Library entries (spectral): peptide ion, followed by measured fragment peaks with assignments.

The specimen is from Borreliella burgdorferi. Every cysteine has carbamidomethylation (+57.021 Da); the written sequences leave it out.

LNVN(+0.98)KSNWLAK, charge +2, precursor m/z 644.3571
(102.055,9)
(115.050,6)
(120.081,3)
(129.066,4)
(129.102,6) (y1-H2O)
(130.086,4) (y1-NH3)
(136.062,2)
(147.113,9) (y1)
(157.134,5) (LA-CO internal)
(185.129,8) (LA internal)
(185.165,5)
(197.129,15)
(200.140,8) (a2)
(213.124,4)
(215.103,3) (VN(+0.98) internal)
(215.139,28)
(217.134,5)
(225.124,9)
(228.135,56) (b2)
(243.134,9)
(245.129,3)
(260.197,3)
(327.168,5)
(327.204,9) (b3)
(328.188,10)
(354.167,5)
(372.178,3)
(391.235,6)
(399.225,4)
(423.746,5) (y7^2)
(442.231,7) (b4)
(476.263,3)
(481.260,5) (y8^2)
(530.795,10) (y9^2)
(571.285,4)
(587.335,9)
(592.318,3)
(600.827,5)
(601.329,6)
(604.358,29)
(605.305,3)
(622.855,8)
(629.400,4)
(630.403,4)
(635.845,7) (precursor-NH3^2)
(699.380,3)
(700.383,4) (y6-H2O)
(718.389,3) (y6)
(733.401,33)
(833.417,9)
(846.484,37) (y7)
(847.466,9)
(897.480,3)
(932.485,4)
(943.502,5) (y8-H2O)
(944.490,7) (y8-NH3)
(955.522,3)
(956.525,3)
(961.512,100) (y8)
(1060.580,42) (y9)
(1103.593,3)
(1104.598,4)
(1173.665,4)
(1200.647,5)
Est. probability: 95%

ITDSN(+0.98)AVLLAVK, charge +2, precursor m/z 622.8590
(86.096,80) (L/I immonium)
(110.071,100)
(120.081,51)
(129.102,74) (y1-H2O)
(130.086,50) (y1-NH3)
(136.076,23)
(142.123,8)
(147.113,69) (y1)
(178.213,10)
(183.149,28)
(187.144,26) (a2)
(197.128,7) (b2-H2O)
(205.064,8)
(211.144,18)
(215.139,15) (b2)
(217.082,13)
(246.182,8) (y2)
(253.093,8)
(260.197,21)
(282.181,9)
(303.203,16)
(317.219,11) (y3)
(339.203,24)
(374.240,36)
(406.190,7)
(410.277,12)
(430.302,7) (y4)
(438.272,13)
(479.725,8)
(482.717,8)
(496.716,18)
(514.717,26)
(528.715,43)
(543.388,8) (y5)
(552.241,10)
(584.377,93)
(585.257,9) (b6-H2O)
(620.215,11)
(641.798,7)
(642.456,9) (y6)
(649.367,8)
(692.301,13)
(697.462,42)
(713.493,10) (y7)
(733.298,10)
(750.425,9)
(804.335,8)
(810.547,14)
(811.377,26)
(812.398,8)
(828.521,9) (y8)
(839.369,56)
(855.364,23)
(915.554,15) (y9)
(919.362,75)
(958.443,73)
(959.464,30)
(986.438,84)
(992.423,7)
(1030.578,25) (y10)
(1056.423,16)
(1071.526,47)
(1099.521,22)
(1131.626,19) (y11)
Est. probability: 99%